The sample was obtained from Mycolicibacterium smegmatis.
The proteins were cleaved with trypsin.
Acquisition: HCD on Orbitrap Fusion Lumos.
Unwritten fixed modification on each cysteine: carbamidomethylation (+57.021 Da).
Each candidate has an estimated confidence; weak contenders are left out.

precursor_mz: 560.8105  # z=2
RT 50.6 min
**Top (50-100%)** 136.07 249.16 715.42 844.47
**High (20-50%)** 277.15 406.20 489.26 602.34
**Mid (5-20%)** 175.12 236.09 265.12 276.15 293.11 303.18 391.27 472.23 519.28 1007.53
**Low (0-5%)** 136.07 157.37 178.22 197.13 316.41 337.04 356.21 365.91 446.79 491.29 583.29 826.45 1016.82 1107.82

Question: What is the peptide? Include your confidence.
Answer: LYELIWQR, very strong

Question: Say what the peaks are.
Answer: {"y1": 175.12, "y2": 303.18, "y3": 489.26, "y4": 602.34, "y5": 715.42, "y6": 844.47, "y7": 1007.53, "b2": 277.15, "b3": 406.20, "b4": 519.28, "y3-NH3": 472.23, "y6-H2O": 826.45, "a2": 249.16, "a4": 491.29, "internal YE-CO": 265.12, "internal YE": 293.11, "internal ELI": 356.21, "immonium Y": 136.07}

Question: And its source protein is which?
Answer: DNA topoisomerase 1 (topA, A0R5D9), residues 413 to 420.

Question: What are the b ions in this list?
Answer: b2, b3 and b4.